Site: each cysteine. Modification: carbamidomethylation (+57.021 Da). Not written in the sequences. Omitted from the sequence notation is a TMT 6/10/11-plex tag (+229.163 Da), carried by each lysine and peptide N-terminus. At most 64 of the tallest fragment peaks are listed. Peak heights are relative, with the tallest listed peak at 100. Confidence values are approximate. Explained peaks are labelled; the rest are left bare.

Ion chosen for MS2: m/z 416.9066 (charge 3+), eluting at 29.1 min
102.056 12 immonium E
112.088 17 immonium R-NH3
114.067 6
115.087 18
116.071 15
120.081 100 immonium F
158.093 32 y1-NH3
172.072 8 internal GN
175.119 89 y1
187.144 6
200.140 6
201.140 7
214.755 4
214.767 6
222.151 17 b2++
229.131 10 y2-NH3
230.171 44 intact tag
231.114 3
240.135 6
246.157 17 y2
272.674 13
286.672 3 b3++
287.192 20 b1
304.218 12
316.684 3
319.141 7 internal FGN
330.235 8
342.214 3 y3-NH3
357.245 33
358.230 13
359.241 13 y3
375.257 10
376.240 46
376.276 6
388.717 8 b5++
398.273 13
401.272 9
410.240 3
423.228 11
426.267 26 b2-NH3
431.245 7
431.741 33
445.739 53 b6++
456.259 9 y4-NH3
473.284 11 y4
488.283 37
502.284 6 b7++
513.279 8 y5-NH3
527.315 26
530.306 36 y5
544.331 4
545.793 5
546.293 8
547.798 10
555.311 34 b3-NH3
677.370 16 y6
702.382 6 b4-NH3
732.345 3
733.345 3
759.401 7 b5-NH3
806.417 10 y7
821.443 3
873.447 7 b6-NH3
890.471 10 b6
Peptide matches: {"GREFGNLAR": 0.99}
PTMs: only the fixed ones | Molecular formula: C51[13C]4H90N17[15N]O15 | Mass error: +3.4 ppm | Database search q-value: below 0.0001 | Source protein: Cytochrome b-c1 complex subunit 8 (Uqcrq, Q9CQ69) | Protein's organism: Mus musculus | Neutral mass: 1247.698 Da

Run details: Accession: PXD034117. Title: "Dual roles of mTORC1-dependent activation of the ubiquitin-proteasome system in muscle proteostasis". The material is from Mus musculus. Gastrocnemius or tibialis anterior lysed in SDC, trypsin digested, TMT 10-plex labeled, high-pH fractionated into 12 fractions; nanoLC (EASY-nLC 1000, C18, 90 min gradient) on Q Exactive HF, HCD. Sample conditions: material: skeletal muscle. Digestion enzyme: trypsin. Instrument for these spectra: Q Exactive HF.